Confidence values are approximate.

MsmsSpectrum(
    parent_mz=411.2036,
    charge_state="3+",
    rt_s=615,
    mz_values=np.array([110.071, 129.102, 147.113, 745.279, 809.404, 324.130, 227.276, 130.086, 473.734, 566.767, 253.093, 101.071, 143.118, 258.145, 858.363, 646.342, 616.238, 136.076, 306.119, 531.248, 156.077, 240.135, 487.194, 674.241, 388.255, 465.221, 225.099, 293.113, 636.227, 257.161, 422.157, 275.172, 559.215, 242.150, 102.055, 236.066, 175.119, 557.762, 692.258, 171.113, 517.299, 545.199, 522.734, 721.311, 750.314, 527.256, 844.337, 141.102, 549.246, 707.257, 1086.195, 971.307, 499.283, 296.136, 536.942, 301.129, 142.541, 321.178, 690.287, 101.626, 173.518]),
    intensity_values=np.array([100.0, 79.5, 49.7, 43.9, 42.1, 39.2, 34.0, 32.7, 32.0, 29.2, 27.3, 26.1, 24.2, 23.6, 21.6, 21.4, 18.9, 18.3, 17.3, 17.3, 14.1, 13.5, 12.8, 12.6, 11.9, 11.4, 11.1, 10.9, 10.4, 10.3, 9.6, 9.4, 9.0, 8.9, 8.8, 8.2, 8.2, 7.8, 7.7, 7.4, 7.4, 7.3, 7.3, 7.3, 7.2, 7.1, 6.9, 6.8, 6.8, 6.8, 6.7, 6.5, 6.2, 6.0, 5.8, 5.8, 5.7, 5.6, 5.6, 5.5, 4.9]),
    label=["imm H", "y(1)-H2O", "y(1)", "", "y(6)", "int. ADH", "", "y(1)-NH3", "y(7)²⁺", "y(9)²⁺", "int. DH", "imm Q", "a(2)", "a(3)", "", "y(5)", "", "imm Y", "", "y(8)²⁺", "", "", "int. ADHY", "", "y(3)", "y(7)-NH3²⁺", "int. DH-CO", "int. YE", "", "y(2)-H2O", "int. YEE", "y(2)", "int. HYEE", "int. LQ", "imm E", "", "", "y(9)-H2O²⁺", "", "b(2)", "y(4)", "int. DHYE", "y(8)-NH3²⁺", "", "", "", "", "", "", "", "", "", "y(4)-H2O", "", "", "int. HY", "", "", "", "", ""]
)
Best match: VADHYEELQK, 99%
Chemical formula: C54H82N14O19 | Calculated monoisotopic mass: 1230.5881 Da | Share of listed intensity explained: 70% | Bond coverage: 9 of 9 | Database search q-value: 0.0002

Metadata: Enzymatic digestion was performed using trypsin. Fragmented using HCD.